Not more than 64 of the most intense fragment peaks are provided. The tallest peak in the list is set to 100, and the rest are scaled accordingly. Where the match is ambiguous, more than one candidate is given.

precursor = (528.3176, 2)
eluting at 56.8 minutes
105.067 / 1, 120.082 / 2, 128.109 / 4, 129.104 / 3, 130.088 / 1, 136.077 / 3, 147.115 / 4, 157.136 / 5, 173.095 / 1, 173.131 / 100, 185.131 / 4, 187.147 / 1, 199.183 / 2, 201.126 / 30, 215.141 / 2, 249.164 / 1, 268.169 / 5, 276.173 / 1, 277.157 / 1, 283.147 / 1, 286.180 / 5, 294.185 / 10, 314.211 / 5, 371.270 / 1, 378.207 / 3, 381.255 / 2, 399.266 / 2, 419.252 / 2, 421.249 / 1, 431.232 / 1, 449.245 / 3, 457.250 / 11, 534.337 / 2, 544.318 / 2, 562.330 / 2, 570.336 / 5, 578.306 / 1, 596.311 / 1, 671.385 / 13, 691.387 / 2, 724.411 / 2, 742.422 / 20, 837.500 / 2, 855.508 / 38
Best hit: SILATLYFK (99%)
Monoisotopic mass: 1054.6063 Da | Mass error: +13.6 ppm | Explained intensity: 92% | Backbone bonds with an ion: 7 of 8 | Order taken from the database: S1-I2
Fragment ions:
120.082	F immonium
129.104	y1-H2O
130.088	y1-NH3
136.077	Y immonium
147.115	y1
157.136	internal LA-CO
173.095	internal AT
173.131	a2
185.131	internal LA
187.147	internal TL-CO
201.126	b2
215.141	internal TL
268.169	internal LAT-H2O
276.173	y2-H2O
277.157	y2-NH3
286.180	internal LAT
294.185	y2
314.211	b3
378.207	internal TLY
399.266	internal ILAT
419.252	y7-H2O 2+
449.245	internal ATLY
457.250	y3
570.336	y4
671.385	y5
724.411	y6-H2O
742.422	y6
837.500	y7-H2O
855.508	y7

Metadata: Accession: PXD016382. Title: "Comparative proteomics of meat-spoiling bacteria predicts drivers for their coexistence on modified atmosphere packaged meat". Conditions of this sample: material: bacterial cells; medium: meat simulation medium; time: exponential growth phase. Digestion protease: trypsin. Acquisition: HCD on Q Exactive HF-X.